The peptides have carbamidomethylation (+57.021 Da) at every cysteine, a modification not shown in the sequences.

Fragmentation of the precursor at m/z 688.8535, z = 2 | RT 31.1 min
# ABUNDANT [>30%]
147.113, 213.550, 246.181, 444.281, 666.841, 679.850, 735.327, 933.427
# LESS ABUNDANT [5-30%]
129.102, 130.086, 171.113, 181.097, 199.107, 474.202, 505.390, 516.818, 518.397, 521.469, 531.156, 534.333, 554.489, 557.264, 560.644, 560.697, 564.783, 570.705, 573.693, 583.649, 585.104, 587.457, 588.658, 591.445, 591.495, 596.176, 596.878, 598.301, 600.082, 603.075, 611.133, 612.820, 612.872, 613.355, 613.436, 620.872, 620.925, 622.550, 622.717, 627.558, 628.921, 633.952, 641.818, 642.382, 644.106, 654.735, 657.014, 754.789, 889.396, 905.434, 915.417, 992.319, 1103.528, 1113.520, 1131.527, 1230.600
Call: RSSTSSEPTPTVK (prob. 0.90)
PTMs: none
Formula: C56H97N17O23
Bonds covered: 4 of 12
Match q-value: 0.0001
Protein's organism: Mus musculus
Measured neutral mass: 1375.692 Da
Order not shown by the fragments: R1-E7, P8-T9, P10-T11
Matched peaks:
- 933.427: b9
- 444.281: y4
- 735.327: b7
- 147.113: y1
- 679.850: prec-H2O++
- 246.181: y2
- 130.086: y1-NH3
- 129.102: y1-H2O
- 181.097: int(PT-H2O)
- 1131.527: b11
- 642.382: y6
- 557.264: b11-H2O++
- 1230.600: b12
- 1113.520: b11-H2O
- 905.434: a9
- 199.107: int(PT)
- 915.417: b9-H2O
- 171.113: int(PT-CO)
- 1103.528: a11

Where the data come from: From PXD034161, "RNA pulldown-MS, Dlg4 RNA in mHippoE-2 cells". Organism: Mus musculus. Protease used: trypsin. Which instrument? Q Exactive HF.